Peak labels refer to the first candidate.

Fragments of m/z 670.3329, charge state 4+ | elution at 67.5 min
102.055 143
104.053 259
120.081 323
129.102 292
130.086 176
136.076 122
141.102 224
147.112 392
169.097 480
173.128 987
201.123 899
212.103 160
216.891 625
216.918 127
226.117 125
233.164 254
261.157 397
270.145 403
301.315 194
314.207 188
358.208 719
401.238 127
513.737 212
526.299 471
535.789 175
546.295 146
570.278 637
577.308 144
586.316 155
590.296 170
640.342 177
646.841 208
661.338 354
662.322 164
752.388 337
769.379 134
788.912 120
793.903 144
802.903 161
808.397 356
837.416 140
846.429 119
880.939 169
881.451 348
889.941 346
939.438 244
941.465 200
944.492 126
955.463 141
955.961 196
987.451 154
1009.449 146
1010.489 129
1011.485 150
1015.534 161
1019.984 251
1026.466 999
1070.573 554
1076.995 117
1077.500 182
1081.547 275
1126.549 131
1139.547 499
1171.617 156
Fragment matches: E immonium (102.055) | M immonium (104.053) | F immonium (120.081) | y(1)-H2O (129.102) | y(1)-NH3 (130.086) | y(1) (147.112) | y(2) (261.157) | y(3) (358.208) | y(5) (526.299) | b(9)++ (590.296) | y(6) (640.342) | b(10)++ (646.841) | b(12)++ (752.388) | y(7) (769.379) | b(13)-H2O++ (793.903) | b(13)++ (802.903) | b(14)-H2O++ (837.416) | b(14)++ (846.429) | b(15)-H2O++ (880.939) | b(15)++ (889.941) | b(16)++ (955.463) | b(16)++ isotope (955.961) | y(9) (987.451) | b(17)-NH3++ (1011.485) | b(17)++ (1019.984) | b(18)++ (1076.995) | b(18)++ isotope (1077.500)
ID: FQTLDRFRDIPNTSSMENPAPNK [0.99]
Modifications: none
Error: +4.0 ppm
Backbone bonds with an ion: 12 of 22
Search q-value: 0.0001
Order not fixed by the main ion series: F1-D9, P11-N12, P19-A20

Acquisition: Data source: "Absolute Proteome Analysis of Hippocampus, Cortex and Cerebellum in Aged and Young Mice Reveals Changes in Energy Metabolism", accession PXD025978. Species sampled: Mus musculus. Recorded for this sample: strain: C57BL/10J; extract: SDS lysate, MED FASP LysC and trypsin digest. Protease used: trypsin. MS/MS on Q Exactive HF, fragmentation by HCD.